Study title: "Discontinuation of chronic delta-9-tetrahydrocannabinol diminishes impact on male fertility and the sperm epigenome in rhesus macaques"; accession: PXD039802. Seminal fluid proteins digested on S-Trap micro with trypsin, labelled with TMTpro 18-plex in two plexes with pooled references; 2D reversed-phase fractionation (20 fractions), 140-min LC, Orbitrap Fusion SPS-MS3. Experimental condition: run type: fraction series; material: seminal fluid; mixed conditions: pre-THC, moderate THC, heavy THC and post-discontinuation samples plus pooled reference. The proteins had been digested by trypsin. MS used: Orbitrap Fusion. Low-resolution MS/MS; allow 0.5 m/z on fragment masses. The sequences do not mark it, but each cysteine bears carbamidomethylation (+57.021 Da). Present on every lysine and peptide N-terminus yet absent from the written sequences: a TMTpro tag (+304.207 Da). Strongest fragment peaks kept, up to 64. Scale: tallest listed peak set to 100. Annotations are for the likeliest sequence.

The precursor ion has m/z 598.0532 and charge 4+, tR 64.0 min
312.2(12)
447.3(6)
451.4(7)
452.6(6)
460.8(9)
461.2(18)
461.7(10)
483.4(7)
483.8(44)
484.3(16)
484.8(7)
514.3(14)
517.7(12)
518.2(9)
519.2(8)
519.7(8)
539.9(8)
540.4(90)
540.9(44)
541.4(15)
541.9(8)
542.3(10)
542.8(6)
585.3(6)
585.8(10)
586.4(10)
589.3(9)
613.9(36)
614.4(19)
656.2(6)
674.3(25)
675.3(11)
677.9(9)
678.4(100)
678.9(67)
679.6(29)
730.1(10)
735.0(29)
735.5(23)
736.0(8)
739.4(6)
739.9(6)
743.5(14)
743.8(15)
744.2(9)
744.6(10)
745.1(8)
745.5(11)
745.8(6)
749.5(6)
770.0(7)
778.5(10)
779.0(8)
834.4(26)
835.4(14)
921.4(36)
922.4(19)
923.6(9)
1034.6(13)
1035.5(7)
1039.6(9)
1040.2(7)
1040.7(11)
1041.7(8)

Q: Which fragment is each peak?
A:
y2	312.2
y7^2	461.2
b3^2	483.8
y4	514.3
y8^2	517.7
b4^2	540.4
b5^2	613.9
y5	674.3
y5 13C	675.3
b6^2	678.4
b7^2	735.0
b8^2	778.5
y6	834.4
y6 13C	835.4
y7	921.4
y7 13C	922.4
y8	1034.6
y8 13C	1035.5
b12^2	1039.6

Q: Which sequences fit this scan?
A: DNKIFEISCCSDHR, probability 0.99

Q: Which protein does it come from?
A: Sialate O-acetylesterase (EGK_07044, G7NCV8), residues 487 to 500; it is shared, with other genes numbering 1.